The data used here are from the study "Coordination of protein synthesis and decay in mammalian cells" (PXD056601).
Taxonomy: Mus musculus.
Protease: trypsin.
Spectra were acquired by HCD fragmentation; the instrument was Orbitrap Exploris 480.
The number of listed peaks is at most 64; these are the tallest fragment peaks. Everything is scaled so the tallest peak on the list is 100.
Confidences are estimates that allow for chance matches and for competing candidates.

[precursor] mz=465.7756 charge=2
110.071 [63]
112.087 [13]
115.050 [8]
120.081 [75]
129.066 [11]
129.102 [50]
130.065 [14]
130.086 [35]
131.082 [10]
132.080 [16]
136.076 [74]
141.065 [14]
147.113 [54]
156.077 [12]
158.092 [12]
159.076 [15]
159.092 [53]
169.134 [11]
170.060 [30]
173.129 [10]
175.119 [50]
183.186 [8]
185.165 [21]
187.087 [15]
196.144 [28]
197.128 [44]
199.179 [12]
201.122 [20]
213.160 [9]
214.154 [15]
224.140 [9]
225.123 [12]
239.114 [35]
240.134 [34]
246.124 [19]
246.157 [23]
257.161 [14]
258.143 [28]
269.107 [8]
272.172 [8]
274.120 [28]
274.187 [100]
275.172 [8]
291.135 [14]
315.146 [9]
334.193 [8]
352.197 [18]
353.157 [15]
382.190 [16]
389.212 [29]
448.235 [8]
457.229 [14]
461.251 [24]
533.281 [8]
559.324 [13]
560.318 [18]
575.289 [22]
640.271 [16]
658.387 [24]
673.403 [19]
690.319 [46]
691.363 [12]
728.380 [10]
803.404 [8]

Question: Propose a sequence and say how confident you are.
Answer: GTVLVWQK, very strong

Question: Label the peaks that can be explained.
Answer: {"147.113": "y1", "159.092": "imm(W)", "129.102": "y1-H2O", "130.086": "y1-NH3", "240.134": "b3-H2O", "258.143": "b3", "461.251": "y3", "673.403": "y5", "560.318": "y4", "159.076": "b2", "257.161": "y2-H2O", "141.065": "b2-H2O", "131.082": "a2", "275.172": "y2"}

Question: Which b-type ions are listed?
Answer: b2 and b3.

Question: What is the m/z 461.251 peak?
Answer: The peak at m/z 461.251 comes from y3, that is, the last 3 residues (WQK), charge 1+.

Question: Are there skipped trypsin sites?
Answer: No, none.